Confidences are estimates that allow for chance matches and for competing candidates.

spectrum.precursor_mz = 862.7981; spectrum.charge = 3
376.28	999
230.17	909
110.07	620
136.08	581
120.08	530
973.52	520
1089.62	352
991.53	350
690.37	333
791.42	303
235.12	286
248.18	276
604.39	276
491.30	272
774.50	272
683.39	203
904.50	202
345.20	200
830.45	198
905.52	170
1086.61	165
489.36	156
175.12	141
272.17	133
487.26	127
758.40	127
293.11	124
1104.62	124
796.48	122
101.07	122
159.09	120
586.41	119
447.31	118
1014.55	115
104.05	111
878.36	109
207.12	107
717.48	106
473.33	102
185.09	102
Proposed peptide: [+229.1629]-MTLDTLSIYETPSMGLLDK[+229.1629] (prob. 99%)
Mods: a TMT 6/10/11-plex tag on the N-terminus and a TMT 6/10/11-plex tag on K19; Chemical formula: C109[13C]8H194N22[15N]2O36S2; Monoisotopic mass: 2585.3738 Da; Precursor mass error: -0.5 ppm; Share of listed intensity explained: 58%; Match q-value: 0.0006; Taxon: Homo sapiens
Annotation: 104.05 M immonium; 136.08 Y immonium; 185.09 int PS; 230.17 tag ion; 293.11 int YE; 376.28 y1; 491.30 y2; 604.39 y3; 690.37 b4; 774.50 y5; 791.42 b5; 904.50 b6; 973.52 b7-H2O; 991.53 b7; 1086.61 b8-H2O; 1089.62 y8; 1104.62 b8

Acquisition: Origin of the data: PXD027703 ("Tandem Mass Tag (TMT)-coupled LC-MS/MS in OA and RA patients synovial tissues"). Species of origin: Homo sapiens. Conditions of this sample: run type: fraction series; material: synovial tissue; mixed groups: rheumatoid arthritis pools and osteoarthritis pools; extract: high pH reversed-phase peptide fraction. The proteins had been digested by trypsin. Acquisition details: instrument Q Exactive, fragmentation HCD.